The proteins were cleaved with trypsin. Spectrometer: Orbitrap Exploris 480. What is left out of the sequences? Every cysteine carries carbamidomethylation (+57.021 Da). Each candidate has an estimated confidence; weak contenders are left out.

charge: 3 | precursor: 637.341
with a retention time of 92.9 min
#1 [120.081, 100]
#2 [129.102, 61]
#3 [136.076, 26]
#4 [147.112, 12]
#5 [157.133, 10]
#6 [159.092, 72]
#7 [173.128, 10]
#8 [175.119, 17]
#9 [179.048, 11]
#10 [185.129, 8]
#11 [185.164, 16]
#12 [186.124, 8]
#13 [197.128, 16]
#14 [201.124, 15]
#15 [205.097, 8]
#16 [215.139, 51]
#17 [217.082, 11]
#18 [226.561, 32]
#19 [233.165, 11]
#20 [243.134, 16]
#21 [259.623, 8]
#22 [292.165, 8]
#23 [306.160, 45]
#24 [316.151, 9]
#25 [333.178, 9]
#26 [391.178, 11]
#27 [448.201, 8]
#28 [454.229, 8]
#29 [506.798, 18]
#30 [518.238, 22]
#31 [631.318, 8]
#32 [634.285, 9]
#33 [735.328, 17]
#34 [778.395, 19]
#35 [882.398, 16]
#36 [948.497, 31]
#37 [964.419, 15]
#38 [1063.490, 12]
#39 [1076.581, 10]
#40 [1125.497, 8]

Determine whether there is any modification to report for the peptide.
No, none.

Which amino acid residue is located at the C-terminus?
Arginine, written R.

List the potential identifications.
{"EIISEVYKGLFLPDMR": "firm"}

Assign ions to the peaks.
{"120.081": "F immonium", "215.139": "a2", "306.160": "y2", "948.497": "y8", "136.076": "Y immonium", "518.238": "y4", "778.395": "y6", "175.119": "y1", "243.134": "b2", "201.124": "internal IS", "217.082": "internal SE", "1076.581": "y9", "173.128": "internal IS-28", "316.151": "internal SEV", "259.623": "y4^2", "186.124": "internal KG", "631.318": "y5", "292.165": "internal YK"}

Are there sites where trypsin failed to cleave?
Yes: after K8 (1 in all).